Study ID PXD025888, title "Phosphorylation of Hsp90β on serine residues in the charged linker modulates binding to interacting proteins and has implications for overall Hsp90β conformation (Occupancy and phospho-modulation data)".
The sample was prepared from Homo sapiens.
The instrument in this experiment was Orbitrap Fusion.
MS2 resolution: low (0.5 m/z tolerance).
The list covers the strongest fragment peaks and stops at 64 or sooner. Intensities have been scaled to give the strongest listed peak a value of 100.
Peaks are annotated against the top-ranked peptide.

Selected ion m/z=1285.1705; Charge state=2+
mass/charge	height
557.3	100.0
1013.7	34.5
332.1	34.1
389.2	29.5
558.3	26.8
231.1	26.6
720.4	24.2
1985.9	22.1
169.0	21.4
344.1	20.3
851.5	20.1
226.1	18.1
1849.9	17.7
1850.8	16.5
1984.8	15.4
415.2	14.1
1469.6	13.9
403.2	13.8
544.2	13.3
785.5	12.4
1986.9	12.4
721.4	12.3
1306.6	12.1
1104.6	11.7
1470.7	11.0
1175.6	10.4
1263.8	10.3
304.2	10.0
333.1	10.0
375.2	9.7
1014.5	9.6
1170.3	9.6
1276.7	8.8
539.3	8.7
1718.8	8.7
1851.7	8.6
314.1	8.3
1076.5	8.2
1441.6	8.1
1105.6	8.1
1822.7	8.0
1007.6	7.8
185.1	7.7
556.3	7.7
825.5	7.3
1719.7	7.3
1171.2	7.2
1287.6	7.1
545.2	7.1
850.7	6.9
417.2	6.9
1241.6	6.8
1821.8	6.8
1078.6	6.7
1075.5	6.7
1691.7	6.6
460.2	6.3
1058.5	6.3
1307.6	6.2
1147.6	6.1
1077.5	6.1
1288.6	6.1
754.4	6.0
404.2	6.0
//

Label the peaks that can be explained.
226.1 = y2, 389.2 = y3, 460.2 = y4, 557.3 = y5, 720.4 = y6, 851.5 = y7, 1013.7 = y18²⁺, 1170.3 = y21²⁺, 231.1 = b2, 344.1 = b3, 415.2 = b4, 544.2 = b5, 754.4 = b7, 825.5 = b8, 1104.6 = b10, 1718.8 = b16, 1849.9 = b17, 539.3 = y5-H2O, 558.3 = y5 isotope, 721.4 = y6 isotope, 1105.6 = b10 isotope, 1719.7 = b16 isotope, 1850.8 = b17 isotope

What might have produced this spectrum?
- TELAEPIAIR(+10)PTSETVMYPAYAK(+8) [very strong, 99%]